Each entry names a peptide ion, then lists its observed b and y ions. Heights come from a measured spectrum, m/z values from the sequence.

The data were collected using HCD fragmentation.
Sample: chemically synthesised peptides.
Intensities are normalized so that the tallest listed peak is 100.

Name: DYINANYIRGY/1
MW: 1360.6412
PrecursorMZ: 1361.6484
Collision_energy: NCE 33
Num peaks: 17
279.098 20 b2
392.182 17 b3
395.204 13 y3
506.225 13 b4
508.288 12 y4
577.262 25 b5
671.351 12 y5
691.305 13 b6
785.394 8 y6
854.368 25 b7
856.431 13 y7
967.452 3 b8
970.474 4 y8
1083.558 11 y9
1123.553 23 b9
1180.575 5 b10
1246.621 100 y10

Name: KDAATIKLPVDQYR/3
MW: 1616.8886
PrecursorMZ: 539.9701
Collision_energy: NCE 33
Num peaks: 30
175.119 32 y1
244.129 16 b2
315.166 6 b3
338.182 5 y2
340.672 1 y5^2
364.719 1 b7^2
386.203 7 b4
389.198 89 y6^2
421.261 18 b8^2
445.740 8 y7^2
466.241 29 y3
469.787 2 b9^2
487.251 9 b5
509.788 6 y8^2
566.330 4 y9^2
576.835 1 b11^2
581.268 32 y4
600.335 24 b6
616.854 2 y10^2
652.372 3 y11^2
680.336 20 y5
687.891 8 y12^2
722.396 1 b13^2
728.430 12 b7
745.404 12 y13^2
777.389 100 y6
841.514 5 b8
890.473 16 y7
1018.568 7 y8
1131.652 1 y9

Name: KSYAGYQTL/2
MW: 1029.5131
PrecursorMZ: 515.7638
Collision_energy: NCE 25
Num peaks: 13
132.102 36 y1
216.134 7 b2
233.150 100 y2
335.663 4 b6^2
361.208 7 y3
379.198 8 b3
399.693 14 b7^2
450.217 30 b8^2
507.256 69 b5
581.293 2 y5
670.320 48 b6
798.378 90 b7
899.426 36 b8

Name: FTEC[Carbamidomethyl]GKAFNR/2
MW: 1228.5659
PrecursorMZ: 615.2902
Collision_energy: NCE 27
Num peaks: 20
175.119 13 y1
249.123 26 b2
289.162 8 y2
318.185 2 y5^2
378.166 9 b3
426.711 50 y7^2
436.230 19 y3
491.232 75 y8^2
507.267 49 y4
538.197 5 b4
541.756 100 y9^2
635.362 14 y5
692.384 58 y6
723.313 6 b6
794.350 8 b7
852.414 66 y7
941.419 2 b8
981.457 65 y8
1055.462 3 b9
1082.505 8 y9

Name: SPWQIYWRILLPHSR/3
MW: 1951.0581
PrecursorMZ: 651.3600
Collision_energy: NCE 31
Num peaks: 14
175.119 20 y1
185.092 18 b2
371.171 12 b3
496.263 24 y4
499.230 13 b4
559.283 12 b8^2
589.351 18 y9^2
609.347 10 y5
670.883 51 y10^2
722.431 5 y6
727.425 65 y11^2
791.454 100 y12^2
884.494 96 y13^2
991.616 23 y8

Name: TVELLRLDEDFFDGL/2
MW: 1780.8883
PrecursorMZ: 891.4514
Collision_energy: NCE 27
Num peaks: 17
132.102 33 y1
189.123 18 y2
201.123 40 b2
304.150 100 y3
330.166 22 b3
443.250 10 b4
451.219 71 y4
592.812 8 b10^2
598.287 5 y5
712.435 17 b6
825.519 5 b7
940.546 15 b8
1069.589 14 b9
1184.616 52 b10
1331.684 31 b11
1452.737 16 y12
1478.753 18 b12

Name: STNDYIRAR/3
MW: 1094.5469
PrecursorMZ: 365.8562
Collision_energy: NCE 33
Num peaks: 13
175.119 33 y1
189.087 10 b2
201.632 6 y3^2
246.156 17 y2
258.174 10 y4^2
339.706 100 y5^2
397.219 30 y6^2
402.257 2 y3
454.241 87 y7^2
504.765 31 y8^2
515.341 3 y4
678.405 3 y5
793.432 2 y6

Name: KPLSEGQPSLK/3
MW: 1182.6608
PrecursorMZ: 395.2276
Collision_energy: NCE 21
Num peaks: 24
147.113 3 y1
213.639 1 b4^2
222.644 25 y4^2
226.155 4 b2
260.197 4 y2
278.160 2 b5^2
286.674 1 y5^2
306.671 8 b6^2
315.184 10 y6^2
339.239 10 b3
347.229 6 y3
370.701 9 b7^2
423.222 1 y8^2
426.271 13 b4
444.282 100 y4
519.285 1 b10^2
528.290 1 y10^2
555.314 19 b5
572.340 1 y5
612.335 25 b6
629.362 33 y6
740.394 9 b7
758.404 1 y7
845.436 1 y8

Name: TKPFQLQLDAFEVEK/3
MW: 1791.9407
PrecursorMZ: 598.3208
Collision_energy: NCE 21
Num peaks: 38
147.113 4 y1
230.150 63 b2
276.155 4 y2
301.668 8 b5^2
326.171 2 y5^2
358.211 12 b6^2
361.690 2 y6^2
375.224 5 y3
419.203 5 y7^2
422.240 31 b7^2
474.271 1 b4
475.745 16 y8^2
478.782 12 b8^2
504.266 9 y4
536.295 16 b9^2
539.774 9 y9^2
571.814 7 b10^2
596.316 10 y10^2
602.330 15 b5
645.348 1 b11^2
651.335 28 y5
660.346 2 y11^2
709.869 3 b12^2
715.414 13 b6
722.372 27 y6
733.880 1 y12^2
759.404 1 b13^2
782.406 100 y13^2
823.925 1 b14^2
837.399 64 y7
843.472 21 b7
846.454 1 y14^2
950.483 50 y8
956.556 3 b8
1071.583 2 b9
1078.542 10 y9
1142.620 1 b10
1191.626 3 y10

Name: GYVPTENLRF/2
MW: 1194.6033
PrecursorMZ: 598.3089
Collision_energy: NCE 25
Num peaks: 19
166.086 1 y1
221.092 32 b2
320.160 13 b3
322.187 1 y2
390.206 1 y6^2
417.213 1 b4
435.271 1 y3
438.732 100 y7^2
488.267 15 y8^2
515.769 1 b9^2
518.261 1 b5
549.314 2 y4
647.304 1 b6
678.357 3 y5
779.405 4 y6
874.430 1 b8
876.457 69 y7
975.526 2 y8
1030.532 1 b9

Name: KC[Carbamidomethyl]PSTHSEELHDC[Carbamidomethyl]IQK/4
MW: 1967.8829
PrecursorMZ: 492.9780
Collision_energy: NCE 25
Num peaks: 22
147.113 24 y1
289.133 7 b2
356.166 21 b6^2
400.690 9 y6^2
436.200 27 b11^3
457.232 95 y7^2
465.882 25 y11^3
474.542 9 b12^3
521.753 5 y8^2
527.886 27 b13^3
528.575 8 y13^3
528.724 72 b9^2
560.926 99 y14^3
565.580 23 b14^3
574.265 6 b5
586.274 7 y9^2
608.266 43 b15^3
614.270 100 y15^3
629.790 68 y10^2
663.313 39 y5
698.320 7 y11^2
847.867 18 b14^2

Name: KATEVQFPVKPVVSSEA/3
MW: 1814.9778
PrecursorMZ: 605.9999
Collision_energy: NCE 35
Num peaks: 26
200.139 10 b2
219.098 16 y2
301.187 7 b3
306.130 12 y3
329.182 13 b6^2
393.162 4 y4
402.716 6 b7^2
430.230 29 b4
451.243 10 b8^2
492.230 2 y5
500.777 2 b9^2
529.298 56 b5
564.824 4 b10^2
613.351 15 b11^2
657.357 80 b6
662.885 38 b12^2
688.351 8 y7
712.419 6 b13^2
755.935 4 b14^2
799.451 5 b15^2
804.425 100 b7
816.446 3 y8
901.478 6 b8
1000.546 52 b9
1012.567 8 y10
1128.641 12 b10

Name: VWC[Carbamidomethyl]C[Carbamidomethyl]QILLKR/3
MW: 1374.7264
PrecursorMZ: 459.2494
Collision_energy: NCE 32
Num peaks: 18
175.119 36 y1
265.195 4 y4^2
286.155 17 b2
303.214 22 y2
321.737 1 y5^2
385.766 1 y6^2
416.298 43 y3
446.186 4 b3
465.781 26 y7^2
529.382 77 y4
545.797 100 y8^2
606.216 1 b4
638.836 27 y9^2
642.466 47 y5
734.275 2 b5
770.525 47 y6
930.555 37 y7
1090.586 12 y8